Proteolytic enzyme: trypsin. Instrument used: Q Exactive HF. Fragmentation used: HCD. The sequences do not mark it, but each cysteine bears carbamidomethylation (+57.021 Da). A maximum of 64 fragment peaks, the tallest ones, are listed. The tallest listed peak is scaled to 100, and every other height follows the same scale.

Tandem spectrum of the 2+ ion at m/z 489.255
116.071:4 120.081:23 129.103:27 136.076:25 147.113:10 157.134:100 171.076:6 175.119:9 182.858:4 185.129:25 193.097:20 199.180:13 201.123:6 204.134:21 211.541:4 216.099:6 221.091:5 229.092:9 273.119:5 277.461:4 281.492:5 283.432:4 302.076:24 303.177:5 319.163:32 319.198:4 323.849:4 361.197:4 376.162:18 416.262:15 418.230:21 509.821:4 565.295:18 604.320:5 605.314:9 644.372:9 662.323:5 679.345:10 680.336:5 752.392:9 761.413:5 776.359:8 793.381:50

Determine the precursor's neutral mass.
976.495 Da, where the mass equals 2 times (m/z − 1.00728).

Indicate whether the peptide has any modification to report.
The answer is yes: deamidation on N7.

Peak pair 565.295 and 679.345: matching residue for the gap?
Spacing 114.050 -> asparagine (N), residue mass 114.043.

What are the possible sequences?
{"ALNNFVN[Deamidated]GK": "99%"}

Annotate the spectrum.
120.08 Imm-F, 129.10 y1-H2O, 147.11 y1, 157.13 a2, 185.13 b2, 204.13 y2, 229.09 int. NN, 319.16 y3, 376.16 int. NNF, 418.23 y4, 565.30 y5, 662.32 y6-NH3, 679.35 y6, 776.36 y7-NH3, 793.38 y7

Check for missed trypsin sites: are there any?
It has none.

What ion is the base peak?
The peak at m/z 157.134 belongs to a2, i.e. the first 2 residues (AL), charge 1+, minus CO.

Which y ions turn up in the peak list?
y1, y2, y3, y4, y5, y6 and y7.

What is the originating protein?
PTS sorbose transporter subunit IIB (BSQ49_12470, A0A3S6QSG2, Liquorilactobacillus hordei), residues 65 to 73.